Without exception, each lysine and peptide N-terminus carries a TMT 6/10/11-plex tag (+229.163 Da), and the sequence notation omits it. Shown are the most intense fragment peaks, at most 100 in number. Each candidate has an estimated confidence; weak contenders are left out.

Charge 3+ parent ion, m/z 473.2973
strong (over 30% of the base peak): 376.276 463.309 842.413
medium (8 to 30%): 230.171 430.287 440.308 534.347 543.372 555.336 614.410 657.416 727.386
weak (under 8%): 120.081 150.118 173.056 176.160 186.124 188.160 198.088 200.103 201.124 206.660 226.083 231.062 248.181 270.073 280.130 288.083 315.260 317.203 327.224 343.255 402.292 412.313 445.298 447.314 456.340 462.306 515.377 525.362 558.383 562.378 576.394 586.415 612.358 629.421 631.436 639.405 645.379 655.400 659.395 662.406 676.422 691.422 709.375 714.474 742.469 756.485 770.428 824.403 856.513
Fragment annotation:
* 230.171 = intact tag
* 315.260 = a1
* 343.255 = b1
* 376.276 = y1
* 430.287 = y2-NH3
* 447.314 = y2
* 456.340 = b2
* 515.377 = a3
* 525.362 = b3-H2O
* 534.347 = y3
* 543.372 = b3
* 629.421 = a4
* 639.405 = b4-H2O
* 645.379 = y4-NH3
* 657.416 = b4
* 662.406 = y4
* 756.485 = b5
First choice: LISNVQSAK (confidence 0.99)
Calculated monoisotopic mass: 1416.8706 Da; Precursor error: -0.4 ppm; Share of listed intensity explained: 36%; From protein: Sulfhydryl oxidase (Alr, C0PVB3); Protein positions: 124-132; Organism: Drosophila melanogaster; Neutral mass: 1416.870 Da

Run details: The sample was obtained from Drosophila melanogaster. Recorded for this sample: run type: fraction series; strain: w1118; material: thorax (skeletal muscle), male; mixed conditions: age 1 week and 8 weeks; fraction: 7. Digestion enzyme: trypsin. These are HCD spectra acquired on Orbitrap Fusion.